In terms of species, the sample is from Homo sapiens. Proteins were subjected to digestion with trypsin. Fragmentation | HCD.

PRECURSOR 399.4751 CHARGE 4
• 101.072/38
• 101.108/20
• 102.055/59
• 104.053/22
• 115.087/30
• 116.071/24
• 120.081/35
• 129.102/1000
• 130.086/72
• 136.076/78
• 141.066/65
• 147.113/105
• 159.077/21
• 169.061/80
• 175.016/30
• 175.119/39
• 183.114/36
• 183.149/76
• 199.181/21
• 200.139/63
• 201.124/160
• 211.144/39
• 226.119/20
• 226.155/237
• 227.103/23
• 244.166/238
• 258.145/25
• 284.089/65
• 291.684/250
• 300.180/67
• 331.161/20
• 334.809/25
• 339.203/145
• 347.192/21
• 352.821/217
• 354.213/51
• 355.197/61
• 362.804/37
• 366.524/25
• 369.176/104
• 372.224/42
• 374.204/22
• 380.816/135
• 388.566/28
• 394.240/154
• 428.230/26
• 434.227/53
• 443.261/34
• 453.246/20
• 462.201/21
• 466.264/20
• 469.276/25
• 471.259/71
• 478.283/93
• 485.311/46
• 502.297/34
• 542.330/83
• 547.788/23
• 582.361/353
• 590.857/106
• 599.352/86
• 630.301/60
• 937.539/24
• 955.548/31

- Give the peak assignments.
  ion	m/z
y1 +K	147.113
y2 +P	244.166
y3 +Q	372.224
y4 +I	485.311
y5 +P	582.361
y5^2	291.684
y9^2	478.283
y10^2 +K	542.330
y11^2 +P	590.857
y11^3	394.240
y1-H2O	129.102
y1-NH3	130.086
y2-H2O	226.155
y3-H2O	354.213
y3-NH3	355.197
y9-H2O	937.539
y9-H2O^2	469.276
b2-H2O	169.061
b3-H2O	284.089
a1	102.055
a2	159.077
internal PIQ	339.203
internal KSSA	374.204
internal PKSSA	471.259
internal PKSSAK	599.352
immonium Q	101.072
immonium K	101.108

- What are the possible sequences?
  EGDIPKSSAKPIQPK - confident

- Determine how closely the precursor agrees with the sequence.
  The calculated value is m/z 399.4754, and the resulting error is -0.8 ppm.

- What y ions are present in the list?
  y1, y2, y3, y4, y5, y9, y10 and y11.

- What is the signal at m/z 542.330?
  m/z: 542.330 | Ion: y10^2 | Description: the last 10 residues (KSSAKPIQPK), charge 2+